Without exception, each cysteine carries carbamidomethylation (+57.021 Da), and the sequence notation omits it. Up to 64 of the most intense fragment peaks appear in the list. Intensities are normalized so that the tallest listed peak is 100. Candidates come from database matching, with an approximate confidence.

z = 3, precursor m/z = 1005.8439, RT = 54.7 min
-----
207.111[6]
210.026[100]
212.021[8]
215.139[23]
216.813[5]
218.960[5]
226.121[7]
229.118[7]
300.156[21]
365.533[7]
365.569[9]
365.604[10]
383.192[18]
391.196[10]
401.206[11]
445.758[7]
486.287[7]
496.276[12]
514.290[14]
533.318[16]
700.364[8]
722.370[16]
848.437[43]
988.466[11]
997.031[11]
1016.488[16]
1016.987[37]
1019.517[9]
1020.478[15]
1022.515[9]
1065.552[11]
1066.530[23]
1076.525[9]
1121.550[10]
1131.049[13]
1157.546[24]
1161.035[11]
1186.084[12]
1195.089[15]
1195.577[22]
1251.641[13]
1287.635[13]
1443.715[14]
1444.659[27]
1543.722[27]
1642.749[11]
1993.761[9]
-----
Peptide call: TILDAIEQVGGIYVVTADHGN(+0.98)AEDMVKR
Reliability: 0.90
Chemical formula: C130H211N35O45S; Theoretical neutral mass: 3014.5019 Da; Precursor error: +2.6 ppm; Cleavages seen: 12 of 27; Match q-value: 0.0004; Order taken from the database: T1-I2, L3-A5, E7-Q8, G11-V14, T16-D18, G20-N21, A22-D24, M25-R28
Peak assignments: 533.318 (y4), 848.437 (y7), 1020.478 (y9), 1157.546 (y10), 1444.659 (y13), 1543.722 (y14), 988.466 (y18(2+)), 1016.987 (y19(2+)), 1066.530 (y20(2+)), 1195.089 (y22(2+)), 1251.641 (y23(2+)), 215.139 (b2), 514.290 (b5), 1121.550 (y21-H2O(2+)), 1186.084 (y22-H2O(2+)), 496.276 (b5-H2O), 229.118 (int(LD)), 300.156 (int(LDA)), 391.196 (int(GGIY))

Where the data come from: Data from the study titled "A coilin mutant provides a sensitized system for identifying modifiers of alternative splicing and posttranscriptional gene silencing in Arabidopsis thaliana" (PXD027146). The specimen is from Arabidopsis thaliana. Experimental condition: strain: Col-0; material: seedlings; time: 2 weeks old. Cleaved with trypsin. Fragment spectra were generated by HCD and measured on Q Exactive.